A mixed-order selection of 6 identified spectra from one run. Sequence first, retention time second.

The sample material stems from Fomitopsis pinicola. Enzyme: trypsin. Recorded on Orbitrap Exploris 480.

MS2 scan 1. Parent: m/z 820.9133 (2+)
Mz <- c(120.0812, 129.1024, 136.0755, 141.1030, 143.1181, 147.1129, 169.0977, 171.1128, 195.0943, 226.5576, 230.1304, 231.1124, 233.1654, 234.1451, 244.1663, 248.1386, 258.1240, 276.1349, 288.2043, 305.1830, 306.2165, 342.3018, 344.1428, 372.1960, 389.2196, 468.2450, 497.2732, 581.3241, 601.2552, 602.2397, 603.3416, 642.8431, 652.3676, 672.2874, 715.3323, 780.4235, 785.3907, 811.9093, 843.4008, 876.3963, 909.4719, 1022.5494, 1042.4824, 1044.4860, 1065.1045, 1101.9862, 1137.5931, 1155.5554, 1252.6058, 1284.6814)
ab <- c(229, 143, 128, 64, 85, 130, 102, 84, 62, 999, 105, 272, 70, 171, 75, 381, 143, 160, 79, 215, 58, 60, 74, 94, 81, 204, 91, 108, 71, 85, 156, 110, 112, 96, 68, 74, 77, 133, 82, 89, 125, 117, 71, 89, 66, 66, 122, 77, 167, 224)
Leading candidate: QFIDDLEQALYASK [confident]
Peaks accounted for: 147.1129 is y1, 234.1451 is y2, 305.1830 is y3, 468.2450 is y4, 581.3241 is y5, 652.3676 is y6, 780.4235 is y7, 909.4719 is y8, 1022.5494 is y9, 1137.5931 is y10, 1252.6058 is y11, 276.1349 is b2, 389.2196 is b3, 129.1024 is y1-H2O, 258.1240 is b2-H2O, 372.1960 is b3-NH3, 601.2552 is b5-H2O, 602.2397 is b5-NH3, 715.3323 is b6-NH3, 843.4008 is b7-H2O, 1042.4824 is b9-H2O, 1155.5554 is b10-H2O, 248.1386 is a2, 811.9093 is parent-H2O 2+, 344.1428 is int IDD, 120.0812 is imm F, 136.0755 is imm Y
Recorded at 94.8 min

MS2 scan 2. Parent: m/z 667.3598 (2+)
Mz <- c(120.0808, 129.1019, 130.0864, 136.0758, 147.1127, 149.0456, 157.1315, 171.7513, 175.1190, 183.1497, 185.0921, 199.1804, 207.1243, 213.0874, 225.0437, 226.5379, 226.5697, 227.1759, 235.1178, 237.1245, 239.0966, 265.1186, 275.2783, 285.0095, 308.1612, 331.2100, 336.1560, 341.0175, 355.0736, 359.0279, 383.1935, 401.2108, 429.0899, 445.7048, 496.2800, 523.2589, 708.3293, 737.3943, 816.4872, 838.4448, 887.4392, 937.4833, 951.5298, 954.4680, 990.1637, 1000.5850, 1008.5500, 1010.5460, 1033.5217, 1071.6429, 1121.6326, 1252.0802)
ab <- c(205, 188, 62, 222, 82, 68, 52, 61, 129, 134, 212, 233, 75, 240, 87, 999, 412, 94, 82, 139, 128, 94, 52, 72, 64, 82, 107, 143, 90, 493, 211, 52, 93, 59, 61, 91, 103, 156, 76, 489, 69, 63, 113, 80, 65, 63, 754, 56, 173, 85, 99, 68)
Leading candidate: DPIGITTLYQGR [confident]
Peaks accounted for: 175.1190 is y1, 523.2589 is y4, 737.3943 is y6, 838.4448 is y7, 951.5298 is y8, 1008.5500 is y9, 1121.6326 is y10, 213.0874 is b2, 383.1935 is b4, 496.2800 is b5, 308.1612 is b3-H2O, 185.0921 is a2, 136.0758 is imm Y
Recorded at 70.2 min

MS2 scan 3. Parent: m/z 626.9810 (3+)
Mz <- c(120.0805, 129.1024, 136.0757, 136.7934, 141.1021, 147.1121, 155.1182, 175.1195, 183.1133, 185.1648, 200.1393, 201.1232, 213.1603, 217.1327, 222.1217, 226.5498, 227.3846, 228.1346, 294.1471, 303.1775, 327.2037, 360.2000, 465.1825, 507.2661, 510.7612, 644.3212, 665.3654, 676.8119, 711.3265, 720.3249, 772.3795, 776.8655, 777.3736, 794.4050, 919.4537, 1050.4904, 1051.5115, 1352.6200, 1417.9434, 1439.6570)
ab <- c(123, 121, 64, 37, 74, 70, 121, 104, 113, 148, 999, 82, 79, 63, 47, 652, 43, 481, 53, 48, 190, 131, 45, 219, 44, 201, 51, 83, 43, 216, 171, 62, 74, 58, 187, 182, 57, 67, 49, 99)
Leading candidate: NIVLSGGSTMFQHFGQR [confident]
Peaks accounted for: 175.1195 is y1, 303.1775 is y2, 360.2000 is y3, 507.2661 is y4, 644.3212 is y5, 772.3795 is y6, 919.4537 is y7, 1050.4904 is y8, 1352.6200 is y12, 676.8119 is y12 2+, 1439.6570 is y13, 720.3249 is y13 2+, 776.8655 is y14 2+, 228.1346 is b2, 327.2037 is b3, 711.3265 is y13-H2O 2+, 200.1393 is a2, 183.1133 is int LS-H2O, 185.1648 is int IV-CO, 201.1232 is int LS, 213.1603 is int IV, 120.0805 is imm F, 777.3736 is y14 2+ isotope
Recorded at 64.3 min

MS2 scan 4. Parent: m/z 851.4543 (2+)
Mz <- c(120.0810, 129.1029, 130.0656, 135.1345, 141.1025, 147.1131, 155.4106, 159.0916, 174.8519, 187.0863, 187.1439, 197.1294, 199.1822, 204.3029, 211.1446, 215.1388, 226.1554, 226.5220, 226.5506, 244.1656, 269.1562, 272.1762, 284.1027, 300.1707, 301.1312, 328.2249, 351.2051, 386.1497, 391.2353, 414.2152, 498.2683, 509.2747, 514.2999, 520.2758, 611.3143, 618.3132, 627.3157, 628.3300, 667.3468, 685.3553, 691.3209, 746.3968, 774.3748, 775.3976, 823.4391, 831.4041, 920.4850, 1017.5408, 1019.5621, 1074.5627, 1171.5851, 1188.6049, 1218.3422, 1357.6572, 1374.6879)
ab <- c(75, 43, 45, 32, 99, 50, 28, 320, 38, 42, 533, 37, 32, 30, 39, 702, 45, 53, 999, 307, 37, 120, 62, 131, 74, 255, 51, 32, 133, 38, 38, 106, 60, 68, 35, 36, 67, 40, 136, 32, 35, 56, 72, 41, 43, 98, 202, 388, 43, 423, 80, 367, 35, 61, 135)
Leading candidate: TILWNGPPGVFEFPK [confident]
Peaks accounted for: 147.1131 is y1, 244.1656 is y2, 391.2353 is y3, 520.2758 is y4, 667.3468 is y5, 823.4391 is y7, 920.4850 is y8, 1017.5408 is y9, 509.2747 is y9 2+, 1074.5627 is y10, 1188.6049 is y11, 1374.6879 is y12, 215.1388 is b2, 328.2249 is b3, 514.2999 is b4, 129.1029 is y1-H2O, 226.1554 is y2-H2O, 1171.5851 is y11-NH3, 1357.6572 is y12-NH3, 197.1294 is b2-H2O, 611.3143 is b5-NH3, 187.1439 is a2, 272.1762 is int LW-CO, 300.1707 is int LW, 301.1312 is int WN, 351.2051 is int PPGV, 414.2152 is int LWN, 498.2683 is int PPGVF, 627.3157 is int PPGVFE, 120.0810 is imm F, 159.0916 is imm W
Recorded at 94.8 min

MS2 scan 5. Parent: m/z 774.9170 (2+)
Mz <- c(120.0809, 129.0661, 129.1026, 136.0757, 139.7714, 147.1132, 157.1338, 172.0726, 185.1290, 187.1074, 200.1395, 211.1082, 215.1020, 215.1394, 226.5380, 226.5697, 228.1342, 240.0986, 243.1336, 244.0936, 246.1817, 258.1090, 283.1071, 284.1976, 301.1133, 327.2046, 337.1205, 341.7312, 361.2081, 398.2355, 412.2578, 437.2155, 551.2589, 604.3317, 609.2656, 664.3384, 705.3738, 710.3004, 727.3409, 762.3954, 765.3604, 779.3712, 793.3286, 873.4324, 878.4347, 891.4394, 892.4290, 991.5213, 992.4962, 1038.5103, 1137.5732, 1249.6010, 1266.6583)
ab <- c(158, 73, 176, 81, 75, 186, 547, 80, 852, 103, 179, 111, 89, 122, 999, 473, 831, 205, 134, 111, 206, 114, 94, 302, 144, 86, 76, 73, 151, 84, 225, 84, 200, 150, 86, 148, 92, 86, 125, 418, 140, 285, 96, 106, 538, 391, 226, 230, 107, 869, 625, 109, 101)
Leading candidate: AIVQVFEGTSGVDVK [confident]
Peaks accounted for: 147.1132 is y1, 246.1817 is y2, 361.2081 is y3, 604.3317 is y6, 705.3738 is y7, 762.3954 is y8, 891.4394 is y9, 1038.5103 is y10, 1137.5732 is y11, 185.1290 is b2, 284.1976 is b3, 412.2578 is b4, 129.1026 is y1-H2O, 873.4324 is y9-H2O, 437.2155 is y9-H2O 2+, 157.1338 is a2, 187.1074 is int VD-CO, 200.1395 is int VQ-CO, 215.1020 is int VD, 228.1342 is int VQ, 327.2046 is int VQV, 120.0809 is imm F
Recorded at 65.1 min

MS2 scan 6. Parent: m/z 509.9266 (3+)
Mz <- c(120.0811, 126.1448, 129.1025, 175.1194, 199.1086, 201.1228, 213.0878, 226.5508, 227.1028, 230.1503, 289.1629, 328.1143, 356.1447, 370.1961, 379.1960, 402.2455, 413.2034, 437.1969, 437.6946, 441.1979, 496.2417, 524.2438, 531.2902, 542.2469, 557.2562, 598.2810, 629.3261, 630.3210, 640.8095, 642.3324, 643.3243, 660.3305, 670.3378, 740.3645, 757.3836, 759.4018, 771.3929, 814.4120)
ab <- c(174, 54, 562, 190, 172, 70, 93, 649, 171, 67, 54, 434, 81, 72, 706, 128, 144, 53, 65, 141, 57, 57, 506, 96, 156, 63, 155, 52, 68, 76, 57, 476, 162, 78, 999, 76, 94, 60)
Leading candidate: TKPDDLTPEEINR [confident]
Peaks accounted for: 175.1194 is y1, 289.1629 is y2, 402.2455 is y3, 531.2902 is y4, 660.3305 is y5, 757.3836 is y6, 379.1960 is y6 2+, 230.1503 is b2, 557.2562 is b5, 670.3378 is b6, 771.3929 is b7, 740.3645 is y6-NH3, 370.1961 is y6-H2O 2+, 640.8095 is y11-H2O 2+, 199.1086 is int TP, 213.0878 is int PD, 227.1028 is int PE, 328.1143 is int PDD, 356.1447 is int PEE, 441.1979 is int PDDL, 542.2469 is int PDDLT
Recorded at 28.1 min